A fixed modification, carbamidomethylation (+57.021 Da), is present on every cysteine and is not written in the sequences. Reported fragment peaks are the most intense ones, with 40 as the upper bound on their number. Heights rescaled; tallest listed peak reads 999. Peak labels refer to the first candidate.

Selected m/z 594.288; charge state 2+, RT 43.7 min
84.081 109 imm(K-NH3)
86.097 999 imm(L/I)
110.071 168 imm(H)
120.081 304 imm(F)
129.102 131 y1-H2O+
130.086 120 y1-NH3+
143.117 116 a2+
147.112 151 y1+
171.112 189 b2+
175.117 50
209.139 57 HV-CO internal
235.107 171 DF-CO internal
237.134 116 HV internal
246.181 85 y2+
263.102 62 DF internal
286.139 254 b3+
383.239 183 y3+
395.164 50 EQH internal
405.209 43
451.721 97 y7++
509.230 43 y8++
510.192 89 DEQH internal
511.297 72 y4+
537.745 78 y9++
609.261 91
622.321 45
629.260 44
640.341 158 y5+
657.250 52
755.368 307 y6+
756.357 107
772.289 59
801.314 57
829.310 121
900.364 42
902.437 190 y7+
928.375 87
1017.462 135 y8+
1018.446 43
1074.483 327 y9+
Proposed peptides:
1. LGDFDEQHVK [near certain, 99%]
PTMs: none; Formula: C52H78N14O18; Calculated mass: 1186.5619 Da; Intensity explained: 85%; Bonds covered: 9 of 9; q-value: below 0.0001; Species: Mytilus edulis; Neutral mass: 1186.561 Da

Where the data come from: The analysed material came from Mytilus edulis. Sample details: material: digestive gland mitochondria; extract: phosphoprotein enrichment; treatment: normoxic control. Digestion of the proteins employed trypsin. The instrument in this experiment was Q Exactive.